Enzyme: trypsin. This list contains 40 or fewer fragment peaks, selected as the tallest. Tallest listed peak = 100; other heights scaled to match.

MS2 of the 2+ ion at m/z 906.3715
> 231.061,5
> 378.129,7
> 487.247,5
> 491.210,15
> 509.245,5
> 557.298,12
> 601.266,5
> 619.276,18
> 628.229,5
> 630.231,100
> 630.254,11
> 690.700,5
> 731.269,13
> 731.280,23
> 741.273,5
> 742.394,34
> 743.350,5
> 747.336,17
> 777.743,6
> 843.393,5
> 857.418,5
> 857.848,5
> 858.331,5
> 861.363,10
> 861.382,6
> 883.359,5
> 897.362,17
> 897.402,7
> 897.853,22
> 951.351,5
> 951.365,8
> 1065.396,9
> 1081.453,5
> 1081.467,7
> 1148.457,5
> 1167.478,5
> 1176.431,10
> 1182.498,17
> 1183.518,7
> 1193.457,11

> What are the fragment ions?
b2	231.06
b3	378.13
b4	491.21
b5-H2O	601.27
b5	619.28
y4	630.23
y5	731.28
b6	747.34
b7	861.38
precursor-H2O^2+	897.36
precursor-NH3^2+	897.85
y7	951.37
y8	1065.40
b9	1081.45
y9-NH3	1176.43
b10	1182.50
y9	1193.46

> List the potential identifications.
DDFLQQNGYTPY(ph)DR
Reliability: 99%